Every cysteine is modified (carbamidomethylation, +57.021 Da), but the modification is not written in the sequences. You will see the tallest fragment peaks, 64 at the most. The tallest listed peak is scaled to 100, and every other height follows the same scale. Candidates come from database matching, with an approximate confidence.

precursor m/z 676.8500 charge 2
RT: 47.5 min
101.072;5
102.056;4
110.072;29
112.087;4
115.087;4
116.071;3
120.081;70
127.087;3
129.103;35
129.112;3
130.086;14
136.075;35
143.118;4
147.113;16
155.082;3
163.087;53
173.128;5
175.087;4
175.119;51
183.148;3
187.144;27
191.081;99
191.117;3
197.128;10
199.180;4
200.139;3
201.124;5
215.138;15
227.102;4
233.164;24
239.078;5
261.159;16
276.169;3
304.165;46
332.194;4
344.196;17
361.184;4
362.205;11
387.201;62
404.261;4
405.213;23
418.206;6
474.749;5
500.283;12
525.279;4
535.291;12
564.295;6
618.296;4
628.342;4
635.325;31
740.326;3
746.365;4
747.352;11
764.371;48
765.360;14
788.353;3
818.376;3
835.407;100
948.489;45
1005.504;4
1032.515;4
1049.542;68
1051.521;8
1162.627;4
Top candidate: (carb)-FITLAEACTKR
ID confidence: 90%
Next best: none
PTMs: carbamylation on the N-terminus
Mass error: -4.7 ppm
Share of listed intensity explained: 73%
Bond coverage: 9 of 10
Taxon: Homo sapiens
Precursor neutral mass: 1351.685 Da
Fragment annotation: {"immonium E": 102.056, "immonium R-NH3": 112.087, "immonium F": 120.081, "immonium R": 129.112, "a1": 163.087, "y1": 175.119, "internal IT-CO": 187.144, "b1": 191.081, "internal IT-H2O": 197.128, "internal IT": 215.138, "a2": 276.169, "b2": 304.165, "b3-H2O": 387.201, "y3": 404.261, "b3": 405.213, "y7++": 418.206, "y8++": 474.749, "b4-H2O": 500.283, "y9++": 525.279, "y4": 564.295, "y5-NH3": 618.296, "y5": 635.325, "y6-H2O": 746.365, "y6-NH3": 747.352, "y6": 764.371, "y7-NH3": 818.376, "y7": 835.407, "y8": 948.489, "y9-NH3": 1032.515, "y9": 1049.542, "y10": 1162.627}

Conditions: The sample material stems from Homo sapiens. Conditions of this sample: material: lung tissue; clinical group: lung squamous cell carcinoma tumor; method: label-free LC-MS/MS, Q Exactive, basic reversed-phase fractionation; fraction: bRPLC fraction 03. Peptides were produced with trypsin as the protease. The data were collected using HCD fragmentation.